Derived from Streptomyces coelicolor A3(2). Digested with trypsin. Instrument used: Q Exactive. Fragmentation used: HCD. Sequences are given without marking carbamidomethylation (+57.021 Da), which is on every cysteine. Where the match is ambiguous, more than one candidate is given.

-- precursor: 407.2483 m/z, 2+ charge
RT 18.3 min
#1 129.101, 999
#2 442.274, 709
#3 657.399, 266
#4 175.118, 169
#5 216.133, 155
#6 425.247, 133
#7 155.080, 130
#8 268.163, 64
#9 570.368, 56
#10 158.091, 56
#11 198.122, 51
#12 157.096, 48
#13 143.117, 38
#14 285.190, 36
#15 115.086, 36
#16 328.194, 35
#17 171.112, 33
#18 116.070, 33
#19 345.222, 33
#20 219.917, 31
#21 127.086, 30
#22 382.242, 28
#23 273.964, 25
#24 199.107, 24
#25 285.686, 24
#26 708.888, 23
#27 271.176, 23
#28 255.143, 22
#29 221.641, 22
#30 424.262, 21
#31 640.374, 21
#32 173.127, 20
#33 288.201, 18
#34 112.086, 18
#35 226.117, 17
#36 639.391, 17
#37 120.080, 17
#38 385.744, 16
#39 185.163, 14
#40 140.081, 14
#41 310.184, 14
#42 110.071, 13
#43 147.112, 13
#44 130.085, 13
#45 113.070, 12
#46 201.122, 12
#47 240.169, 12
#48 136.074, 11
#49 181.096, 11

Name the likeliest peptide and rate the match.
1. [+43.0058]-ISKPGLR, probability 0.90

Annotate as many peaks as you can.
175.118 y1, 288.201 y2, 345.222 y3, 442.274 y4, 221.641 y4 2+, 570.368 y5, 285.686 y5 2+, 657.399 y6, 157.096 b1, 158.091 y1-NH3, 271.176 y2-NH3, 328.194 y3-NH3, 424.262 y4-H2O, 425.247 y4-NH3, 639.391 y6-H2O, 640.374 y6-NH3, 226.117 b2-H2O, 129.101 a1, 216.133 a2, 127.086 internal PG-CO, 143.117 internal GL-CO, 155.080 internal PG, 171.112 internal GL, 268.163 internal PGL, 112.086 imm R-NH3